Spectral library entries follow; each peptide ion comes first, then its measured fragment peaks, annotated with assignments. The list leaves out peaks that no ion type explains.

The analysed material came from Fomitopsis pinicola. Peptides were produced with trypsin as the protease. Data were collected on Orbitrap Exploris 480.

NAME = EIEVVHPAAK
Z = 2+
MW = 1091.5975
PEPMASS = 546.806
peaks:
x=129.10 | height=28 | ann=y1-H2O
x=147.11 | height=24 | ann=y1
x=201.13 | height=19 | ann=y2-NH3
x=215.14 | height=100 | ann=a2
x=225.12 | height=26 | ann=b2-H2O
x=243.13 | height=25 | ann=b2
x=303.18 | height=15 | ann=y6-NH3++
x=354.17 | height=25 | ann=b3-H2O
x=386.24 | height=84 | ann=y4
x=622.37 | height=31 | ann=y6
x=721.43 | height=21 | ann=y7
x=850.48 | height=41 | ann=y8
ID confidence: 0.99